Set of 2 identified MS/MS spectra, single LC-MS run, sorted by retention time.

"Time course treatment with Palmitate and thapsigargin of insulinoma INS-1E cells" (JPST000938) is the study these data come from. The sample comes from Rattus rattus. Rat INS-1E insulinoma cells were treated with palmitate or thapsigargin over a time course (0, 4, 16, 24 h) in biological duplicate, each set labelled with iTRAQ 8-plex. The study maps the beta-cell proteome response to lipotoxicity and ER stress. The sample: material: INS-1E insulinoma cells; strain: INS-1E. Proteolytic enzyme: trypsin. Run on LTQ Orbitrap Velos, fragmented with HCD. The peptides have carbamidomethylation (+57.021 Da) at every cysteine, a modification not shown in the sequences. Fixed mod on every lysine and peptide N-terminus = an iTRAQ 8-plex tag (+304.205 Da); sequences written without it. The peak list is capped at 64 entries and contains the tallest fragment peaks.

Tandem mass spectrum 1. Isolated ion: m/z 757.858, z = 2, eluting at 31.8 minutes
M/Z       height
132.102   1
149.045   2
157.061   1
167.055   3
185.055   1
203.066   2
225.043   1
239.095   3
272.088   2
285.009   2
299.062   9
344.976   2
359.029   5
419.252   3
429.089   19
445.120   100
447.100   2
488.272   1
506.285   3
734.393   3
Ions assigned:
y1	132.102
b1	419.252
b2	506.285
b4	734.393
b2-H2O	488.272
Sequence: NSLDSSDSDSAL - fairly high, 90%
Theoretical neutral mass: 1513.7051 Da

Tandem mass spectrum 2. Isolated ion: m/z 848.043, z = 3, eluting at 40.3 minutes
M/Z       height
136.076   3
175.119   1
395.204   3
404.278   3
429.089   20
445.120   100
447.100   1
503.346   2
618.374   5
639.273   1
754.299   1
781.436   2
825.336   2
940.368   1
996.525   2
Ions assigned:
y1	175.119
y3	395.204
y5	639.273
y6	754.299
y7	825.336
y8	940.368
b1	404.278
b2	503.346
b3	618.374
b4	781.436
b6	996.525
immonium Y	136.076
Sequence: VVDYSQFQESDDADEDYGR - high, 99%
Theoretical neutral mass: 2541.1086 Da